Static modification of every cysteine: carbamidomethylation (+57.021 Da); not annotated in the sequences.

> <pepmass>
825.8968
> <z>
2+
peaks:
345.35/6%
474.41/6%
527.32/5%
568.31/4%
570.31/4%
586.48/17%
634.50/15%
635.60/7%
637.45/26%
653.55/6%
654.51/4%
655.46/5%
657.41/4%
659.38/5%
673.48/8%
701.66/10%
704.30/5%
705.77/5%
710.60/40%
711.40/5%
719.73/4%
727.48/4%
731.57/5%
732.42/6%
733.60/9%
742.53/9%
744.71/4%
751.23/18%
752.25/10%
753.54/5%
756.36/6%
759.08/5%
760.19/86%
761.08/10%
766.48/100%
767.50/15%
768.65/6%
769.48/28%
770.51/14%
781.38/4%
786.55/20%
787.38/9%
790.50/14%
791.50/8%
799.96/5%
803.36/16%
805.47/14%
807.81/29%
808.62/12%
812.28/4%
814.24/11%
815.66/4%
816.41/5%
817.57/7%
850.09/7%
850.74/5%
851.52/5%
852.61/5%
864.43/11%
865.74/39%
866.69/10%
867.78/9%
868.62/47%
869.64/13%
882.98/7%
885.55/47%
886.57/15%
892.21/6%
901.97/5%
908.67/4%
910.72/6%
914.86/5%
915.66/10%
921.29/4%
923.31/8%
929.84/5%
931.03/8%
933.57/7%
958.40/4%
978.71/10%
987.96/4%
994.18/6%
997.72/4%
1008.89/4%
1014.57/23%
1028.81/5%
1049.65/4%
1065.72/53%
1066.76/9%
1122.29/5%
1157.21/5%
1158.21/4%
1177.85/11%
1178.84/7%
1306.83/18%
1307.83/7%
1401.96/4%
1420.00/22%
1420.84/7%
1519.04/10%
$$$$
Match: EDNNLSLVEYELVN (99%)
Elemental formula: C71H111N17O28 | Theoretical neutral mass: 1649.7784 Da | Mass error: +0.4 ppm | Share of listed intensity explained: 50% | Backbone bonds with an ion: 9 of 13 | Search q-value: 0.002 | Source protein: Single-stranded DNA binding protein Ssb-like OB fold domain-containing protein (SELMODRAFT_159151, D8RNU9) | Protein's organism: Selaginella moellendorffii | Neutral mass: 1649.779 Da | Cleavage: one end was not made by the enzyme | Order not shown by the fragments: E1-L5
Fragment assignments: {"766.48": "y6", "1065.72": "y9", "885.55": "b8", "868.62": "b8-NH3", "865.74": "y7", "769.48": "b7-NH3", "637.45": "y5", "1014.57": "b9", "1420.00": "b12", "786.55": "b7", "1306.83": "b11", "586.48": "b5", "767.50": "y6 isotope", "886.57": "b8 isotope", "770.51": "b7-NH3 isotope", "869.64": "b8-NH3 isotope", "1177.85": "b10", "978.71": "y8", "866.69": "y7 isotope", "1519.04": "b13", "1066.76": "y9 isotope", "787.38": "b7 isotope", "673.48": "b6", "1307.83": "b11 isotope", "1420.84": "b12 isotope", "474.41": "y4", "345.35": "y3", "655.46": "b6-H2O", "1401.96": "b12-H2O", "568.31": "b5-H2O", "997.72": "b9-NH3"}

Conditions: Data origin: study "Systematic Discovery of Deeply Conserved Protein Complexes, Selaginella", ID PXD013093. Organism: Selaginella moellendorffii. Conditions of this sample: run type: fraction series; material: green tissue; extract: native protein extract, size exclusion chromatography; fraction: SEC fraction 33. The enzyme used for digestion was trypsin. Source instrument: Orbitrap Fusion Lumos. MS2 resolution: low (0.5 m/z tolerance).